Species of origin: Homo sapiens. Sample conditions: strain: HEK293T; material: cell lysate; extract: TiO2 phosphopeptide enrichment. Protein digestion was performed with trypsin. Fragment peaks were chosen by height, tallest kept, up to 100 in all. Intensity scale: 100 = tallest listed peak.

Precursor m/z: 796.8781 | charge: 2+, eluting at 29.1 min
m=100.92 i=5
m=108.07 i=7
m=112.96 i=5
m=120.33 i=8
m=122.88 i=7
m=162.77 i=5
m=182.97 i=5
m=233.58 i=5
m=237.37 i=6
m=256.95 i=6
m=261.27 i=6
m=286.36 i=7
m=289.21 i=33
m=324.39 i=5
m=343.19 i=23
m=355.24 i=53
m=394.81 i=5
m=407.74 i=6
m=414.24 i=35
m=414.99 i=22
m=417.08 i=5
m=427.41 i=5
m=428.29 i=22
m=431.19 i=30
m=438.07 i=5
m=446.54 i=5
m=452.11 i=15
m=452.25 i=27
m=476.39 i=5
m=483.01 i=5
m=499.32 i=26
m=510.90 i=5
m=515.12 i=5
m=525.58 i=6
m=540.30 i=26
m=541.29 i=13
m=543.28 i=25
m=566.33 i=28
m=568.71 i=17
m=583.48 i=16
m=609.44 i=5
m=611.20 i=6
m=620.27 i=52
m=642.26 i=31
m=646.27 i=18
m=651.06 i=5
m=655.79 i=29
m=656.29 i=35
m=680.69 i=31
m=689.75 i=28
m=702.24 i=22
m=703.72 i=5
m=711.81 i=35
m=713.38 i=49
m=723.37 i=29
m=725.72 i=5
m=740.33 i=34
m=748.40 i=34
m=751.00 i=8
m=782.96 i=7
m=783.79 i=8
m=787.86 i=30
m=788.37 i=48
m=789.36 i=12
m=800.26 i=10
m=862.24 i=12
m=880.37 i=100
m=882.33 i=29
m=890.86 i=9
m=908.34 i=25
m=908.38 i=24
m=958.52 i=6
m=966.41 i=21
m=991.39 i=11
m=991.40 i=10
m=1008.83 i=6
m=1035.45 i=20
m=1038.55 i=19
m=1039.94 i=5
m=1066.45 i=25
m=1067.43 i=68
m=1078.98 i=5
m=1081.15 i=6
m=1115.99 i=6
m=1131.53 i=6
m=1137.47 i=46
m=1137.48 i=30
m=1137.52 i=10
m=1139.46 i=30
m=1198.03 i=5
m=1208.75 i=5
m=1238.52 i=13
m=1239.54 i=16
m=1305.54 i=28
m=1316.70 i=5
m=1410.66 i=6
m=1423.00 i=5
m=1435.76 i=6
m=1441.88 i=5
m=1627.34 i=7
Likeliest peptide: IGLATAGEPY[Phospho]HDIR
Reliability: 90%
Competing matches: nothing close
Modifications: phosphorylation on Y10
Elemental formula: C67H106N19O24P
Theoretical neutral mass: 1591.7396 Da
Share of listed intensity explained: 30%
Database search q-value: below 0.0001
Organism: Homo sapiens
Precursor neutral mass: 1591.742 Da
Matched peaks: 343.19 [internal GLAT] | 355.24 [b4] | 566.33 [b7-H2O] | 646.27 [y11-H2O²⁺] | 713.38 [b8] | 740.33 [y13²⁺] | 787.86 [precursor-H2O²⁺] | 788.37 [precursor-NH3²⁺] | 880.37 [y6] | 991.40 [y7-H2O] | 1035.45 [b10-H2O] | 1066.45 [y8] | 1137.47 [y9] | 1238.52 [y10] | 1305.54 [b12]